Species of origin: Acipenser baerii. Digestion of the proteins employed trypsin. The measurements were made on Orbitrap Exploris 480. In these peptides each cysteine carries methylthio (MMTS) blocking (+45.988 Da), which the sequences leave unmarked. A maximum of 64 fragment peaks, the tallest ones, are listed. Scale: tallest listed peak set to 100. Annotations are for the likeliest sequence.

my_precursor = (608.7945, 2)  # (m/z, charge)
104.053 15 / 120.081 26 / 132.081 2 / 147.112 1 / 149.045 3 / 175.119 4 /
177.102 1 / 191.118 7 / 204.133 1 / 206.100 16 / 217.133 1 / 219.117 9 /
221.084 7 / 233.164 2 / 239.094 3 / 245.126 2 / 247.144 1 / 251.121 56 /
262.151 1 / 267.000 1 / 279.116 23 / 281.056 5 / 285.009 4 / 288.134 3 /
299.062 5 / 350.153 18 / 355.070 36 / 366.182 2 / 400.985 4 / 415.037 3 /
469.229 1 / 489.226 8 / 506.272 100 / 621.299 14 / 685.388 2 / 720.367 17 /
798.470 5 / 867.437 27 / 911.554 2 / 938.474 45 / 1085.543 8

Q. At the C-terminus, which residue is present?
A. That is arginine (R).

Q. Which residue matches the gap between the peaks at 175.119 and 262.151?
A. Here the gap is 87.032, a match for serine (S) with its residue mass of 87.032.

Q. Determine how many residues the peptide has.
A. Its length is 10 residues.

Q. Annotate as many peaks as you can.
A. 175.119: y1+ +R, 262.151: y2+ +S, 506.272: y4+ +PF, 621.299: y5+ +N(deam), 720.367: y6+ +V, 867.437: y7+ +F, 938.474: y8+ +A, 1085.543: y9+ +F, 279.116: b2+ +MF, 350.153: b3+ +A, 245.126: y2-NH3+, 251.121: a2+, 247.144: internal-FV, 366.182: internal-FAF, 104.053: Imm-M, 120.081: Imm-F

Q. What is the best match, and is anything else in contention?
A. {"MFAFVN(deam)PFSR": 0.99}

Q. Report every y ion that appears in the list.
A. y1, y2, y4, y5, y6, y7, y8 and y9.

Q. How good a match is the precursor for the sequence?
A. The calculated m/z is 608.7946, so the error is -0.2 ppm.

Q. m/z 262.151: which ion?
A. The peak at m/z 262.151 is y2+: the last 2 residues (SR), charge 1+.

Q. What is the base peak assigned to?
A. m/z 506.272, ion y4+, the last 4 residues (PFSR), charge 1+.